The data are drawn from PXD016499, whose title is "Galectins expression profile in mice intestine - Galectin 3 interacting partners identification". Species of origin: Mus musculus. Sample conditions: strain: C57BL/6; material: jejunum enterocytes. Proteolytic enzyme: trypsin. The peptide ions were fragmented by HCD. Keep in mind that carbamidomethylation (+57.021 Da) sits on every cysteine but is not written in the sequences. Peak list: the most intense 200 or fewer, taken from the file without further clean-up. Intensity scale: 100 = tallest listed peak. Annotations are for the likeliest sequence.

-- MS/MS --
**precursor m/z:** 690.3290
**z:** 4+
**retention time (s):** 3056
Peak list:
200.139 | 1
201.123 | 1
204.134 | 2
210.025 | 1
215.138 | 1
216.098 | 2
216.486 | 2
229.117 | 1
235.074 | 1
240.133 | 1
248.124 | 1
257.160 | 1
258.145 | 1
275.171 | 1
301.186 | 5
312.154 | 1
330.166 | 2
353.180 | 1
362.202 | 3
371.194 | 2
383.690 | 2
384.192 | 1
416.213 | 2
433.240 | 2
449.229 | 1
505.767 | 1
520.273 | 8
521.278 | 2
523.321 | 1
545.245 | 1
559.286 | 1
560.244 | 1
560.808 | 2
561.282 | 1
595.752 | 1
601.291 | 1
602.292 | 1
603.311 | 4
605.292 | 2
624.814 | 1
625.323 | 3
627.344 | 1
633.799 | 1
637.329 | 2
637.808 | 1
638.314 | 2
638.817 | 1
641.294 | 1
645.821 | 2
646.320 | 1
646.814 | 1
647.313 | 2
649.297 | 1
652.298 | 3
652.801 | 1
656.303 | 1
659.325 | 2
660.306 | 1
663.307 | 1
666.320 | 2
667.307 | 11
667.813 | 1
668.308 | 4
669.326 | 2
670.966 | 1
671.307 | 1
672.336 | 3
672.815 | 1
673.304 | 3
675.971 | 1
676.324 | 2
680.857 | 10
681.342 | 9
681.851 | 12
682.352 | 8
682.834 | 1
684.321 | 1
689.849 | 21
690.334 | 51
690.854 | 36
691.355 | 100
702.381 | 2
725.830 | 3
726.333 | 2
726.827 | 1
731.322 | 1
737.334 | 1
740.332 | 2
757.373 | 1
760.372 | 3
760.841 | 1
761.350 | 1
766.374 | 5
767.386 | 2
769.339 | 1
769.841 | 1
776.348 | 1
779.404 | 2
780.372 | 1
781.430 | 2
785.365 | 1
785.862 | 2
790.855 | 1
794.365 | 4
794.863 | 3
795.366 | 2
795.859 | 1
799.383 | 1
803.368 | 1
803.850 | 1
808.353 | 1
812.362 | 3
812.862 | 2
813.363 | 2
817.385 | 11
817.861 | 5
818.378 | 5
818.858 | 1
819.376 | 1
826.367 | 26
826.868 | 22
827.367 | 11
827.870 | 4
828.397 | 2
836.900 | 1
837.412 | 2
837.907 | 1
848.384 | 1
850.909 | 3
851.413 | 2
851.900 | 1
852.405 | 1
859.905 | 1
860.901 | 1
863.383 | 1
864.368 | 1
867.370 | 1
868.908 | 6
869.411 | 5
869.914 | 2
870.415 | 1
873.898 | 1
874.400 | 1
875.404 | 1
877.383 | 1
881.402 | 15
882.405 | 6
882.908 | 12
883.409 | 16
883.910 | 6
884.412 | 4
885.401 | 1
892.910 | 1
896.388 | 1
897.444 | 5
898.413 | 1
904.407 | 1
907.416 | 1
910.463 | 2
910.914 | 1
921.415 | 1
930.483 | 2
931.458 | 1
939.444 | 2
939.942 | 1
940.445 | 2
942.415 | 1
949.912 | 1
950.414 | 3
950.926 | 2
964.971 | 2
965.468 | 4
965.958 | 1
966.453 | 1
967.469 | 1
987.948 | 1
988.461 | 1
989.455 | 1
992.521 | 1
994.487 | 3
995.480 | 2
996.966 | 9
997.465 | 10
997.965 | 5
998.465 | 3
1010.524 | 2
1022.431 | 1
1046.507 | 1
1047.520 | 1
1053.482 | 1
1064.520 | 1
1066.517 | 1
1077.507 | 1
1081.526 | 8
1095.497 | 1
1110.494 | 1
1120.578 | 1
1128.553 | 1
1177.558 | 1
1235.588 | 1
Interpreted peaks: 275.171 y2 +QK | 362.202 y3 +S | 433.240 y4 +A | 520.273 y5 +S | 667.307 y6 +M(ox) | 766.374 y7 +V | 383.690 y7²⁺ | 881.402 y8 +D | 994.487 y9 +L | 595.752 b10²⁺ | 652.298 b11²⁺ +L | 725.830 b12²⁺ +F | 769.339 b13²⁺ +S | 826.367 b14²⁺ +N | 882.908 b15²⁺ +I | 939.444 b16²⁺ +L | 996.966 b17²⁺ +D | 1046.507 b18²⁺ +V | 257.160 y2-H2O | 258.145 y2-NH3 | 416.213 y4-NH3 | 603.311 y6-CH4SO | 649.297 y6-H2O | 702.381 y7-CH4SO | 864.368 y8-NH3 | 930.483 y9-CH4SO | 645.821 y12-H2O²⁺ | 817.861 b14-NH3²⁺ | 873.898 b15-H2O²⁺ | 384.192 y7²⁺ 13C | 521.278 y5 13C | 646.320 y12-H2O²⁺ 13C | 652.801 b11²⁺ 13C | 668.308 y6 13C | 726.333 b12²⁺ 13C | 769.841 b13²⁺ 13C | 826.868 b14²⁺ 13C | 827.367 b14²⁺ 13C2 | 827.870 b14²⁺ 13C3 | 874.400 b15-H2O²⁺ 13C | 882.405 y8 13C | 883.409 b15²⁺ 13C | 883.910 b15²⁺ 13C2 | 884.412 b15²⁺ 13C3 | 939.942 b16²⁺ 13C | 940.445 b16²⁺ 13C2 | 997.465 b17²⁺ 13C | 997.965 b17²⁺ 13C2 | 998.465 b17²⁺ 13C3
Likeliest peptide: ATM(ox)TQTEHHHLFSNILDVM(ox)SASQK (confidence 0.99)
Modifications: oxidation on M3 and oxidation on M19; Chemical formula: C116H184N34O40S2; Theoretical neutral mass: 2757.2850 Da; Precursor error: +0.7 ppm; Share of listed intensity explained: 32%; Protein: Rho guanine nucleotide exchange factor 16 (Arhgef16, Q3U5C8); Residues: 322-345; Residues the ladder does not order: A1-H10, Q23-K24